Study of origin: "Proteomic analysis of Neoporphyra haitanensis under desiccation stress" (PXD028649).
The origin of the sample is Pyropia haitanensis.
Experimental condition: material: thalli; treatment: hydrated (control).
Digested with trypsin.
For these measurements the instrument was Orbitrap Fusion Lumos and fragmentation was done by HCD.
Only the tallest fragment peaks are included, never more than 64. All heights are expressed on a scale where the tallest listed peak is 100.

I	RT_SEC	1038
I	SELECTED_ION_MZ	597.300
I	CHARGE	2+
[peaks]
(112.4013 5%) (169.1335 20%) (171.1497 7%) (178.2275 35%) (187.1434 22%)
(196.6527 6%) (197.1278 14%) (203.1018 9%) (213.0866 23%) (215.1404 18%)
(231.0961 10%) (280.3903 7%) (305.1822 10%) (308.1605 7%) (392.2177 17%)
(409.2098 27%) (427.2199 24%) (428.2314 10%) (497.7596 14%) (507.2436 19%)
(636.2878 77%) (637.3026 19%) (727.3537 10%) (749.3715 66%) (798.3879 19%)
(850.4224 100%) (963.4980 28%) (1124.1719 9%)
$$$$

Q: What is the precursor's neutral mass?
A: The m/z less the proton mass (1.00728), all multiplied by 2, is 1192.585 Da.

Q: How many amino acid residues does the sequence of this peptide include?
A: It contains 11 residues.

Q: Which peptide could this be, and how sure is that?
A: ETITIEDSTGK
Assignment confidence: 99%

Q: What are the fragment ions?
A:
305.1822  y3
392.2177  y4
507.2436  y5
636.2878  y6
749.3715  y7
850.4224  y8
963.4980  y9
231.0961  b2
213.0866  b2-18
427.2199  b4-18
203.1018  a2
187.1434  internal TI-28
197.1278  internal TI-18
215.1404  internal TI

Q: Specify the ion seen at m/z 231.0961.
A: Assignment for m/z 231.0961: b2, i.e. the first 2 residues (ET), charge 1+.

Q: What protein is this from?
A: Uncharacterized protein (I4F81_003402, A0ACC3BSY3, Pyropia yezoensis), residues 551 to 561 (other genes whose proteins hold it: 1).